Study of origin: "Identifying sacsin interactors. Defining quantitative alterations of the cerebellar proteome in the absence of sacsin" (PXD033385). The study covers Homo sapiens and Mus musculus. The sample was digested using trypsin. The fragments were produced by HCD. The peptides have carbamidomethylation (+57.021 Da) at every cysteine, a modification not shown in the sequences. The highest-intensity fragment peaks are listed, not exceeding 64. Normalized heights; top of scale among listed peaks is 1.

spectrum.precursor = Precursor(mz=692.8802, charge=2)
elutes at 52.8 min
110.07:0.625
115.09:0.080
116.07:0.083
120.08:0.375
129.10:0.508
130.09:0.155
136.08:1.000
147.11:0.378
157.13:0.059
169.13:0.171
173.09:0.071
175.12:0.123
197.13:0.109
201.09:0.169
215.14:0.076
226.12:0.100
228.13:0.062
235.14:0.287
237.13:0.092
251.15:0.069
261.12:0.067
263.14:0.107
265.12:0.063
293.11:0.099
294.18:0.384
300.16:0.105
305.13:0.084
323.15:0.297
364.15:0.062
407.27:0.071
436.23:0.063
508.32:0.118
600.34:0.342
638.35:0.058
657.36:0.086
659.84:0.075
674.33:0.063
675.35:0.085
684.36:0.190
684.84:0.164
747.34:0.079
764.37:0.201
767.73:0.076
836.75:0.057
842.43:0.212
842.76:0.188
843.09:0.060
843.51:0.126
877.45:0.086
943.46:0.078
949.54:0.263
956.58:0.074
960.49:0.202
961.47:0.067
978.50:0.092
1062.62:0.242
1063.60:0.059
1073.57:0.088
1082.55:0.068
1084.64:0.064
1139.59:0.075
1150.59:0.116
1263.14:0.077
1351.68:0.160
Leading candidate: ANHLDNVITIFK (very high)
Monoisotopic mass: 1383.7510 Da
Precursor mass error: -3.8 ppm
Explained intensity: 53%
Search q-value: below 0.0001
Source protein: Protein arginine N-methyltransferase 8 (Prmt8, Q6PAK3)
Protein positions: 155-166
Species: Mus musculus
Matched peaks: 110.07 H immonium, 120.08 F immonium, 129.10 y1-H2O, 130.09 y1-NH3, 147.11 y1, 197.13 int IT-H2O, 215.14 int IT, 251.15 int HL, 294.18 y2, 305.13 b3-H2O, 323.15 b3, 407.27 y3, 436.23 b4, 508.32 y4, 600.34 y10^2+, 657.36 y11^2+, 684.36 precursor-NH3^2+, 747.34 b7-NH3, 764.37 b7, 877.45 b8, 949.54 y8, 960.49 b9-H2O, 961.47 b9-NH3, 978.50 b9, 1062.62 y9, 1073.57 b10-H2O